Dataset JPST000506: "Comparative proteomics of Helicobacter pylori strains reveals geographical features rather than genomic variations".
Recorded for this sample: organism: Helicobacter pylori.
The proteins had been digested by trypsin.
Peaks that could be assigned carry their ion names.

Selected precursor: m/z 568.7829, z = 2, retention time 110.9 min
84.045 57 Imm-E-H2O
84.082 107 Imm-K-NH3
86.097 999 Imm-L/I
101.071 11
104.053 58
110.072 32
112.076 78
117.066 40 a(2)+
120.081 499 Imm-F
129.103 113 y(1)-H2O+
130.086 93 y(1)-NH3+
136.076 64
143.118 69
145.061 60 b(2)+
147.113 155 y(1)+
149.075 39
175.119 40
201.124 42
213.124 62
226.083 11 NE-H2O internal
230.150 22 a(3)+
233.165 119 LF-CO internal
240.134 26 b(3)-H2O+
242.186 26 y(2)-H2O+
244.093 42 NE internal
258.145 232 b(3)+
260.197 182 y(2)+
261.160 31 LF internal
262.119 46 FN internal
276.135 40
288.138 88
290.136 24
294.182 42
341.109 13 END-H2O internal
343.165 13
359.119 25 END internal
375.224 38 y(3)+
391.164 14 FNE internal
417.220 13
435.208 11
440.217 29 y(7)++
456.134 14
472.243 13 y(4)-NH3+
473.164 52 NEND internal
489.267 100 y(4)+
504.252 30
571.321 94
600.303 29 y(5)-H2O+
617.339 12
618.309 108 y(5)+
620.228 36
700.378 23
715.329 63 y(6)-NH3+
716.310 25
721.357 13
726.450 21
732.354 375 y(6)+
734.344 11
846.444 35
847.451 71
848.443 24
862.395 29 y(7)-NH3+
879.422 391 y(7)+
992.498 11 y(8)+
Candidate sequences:
1) SGLFNENDLK: firm
Modified residues: none; Elemental formula: C49H77N13O18; Calculated mass: 1135.5510 Da; Matched intensity: 79%; Cleavages seen: 8 of 9; Neutral mass: 1135.551 Da; Residues the ladder does not order: S1-G2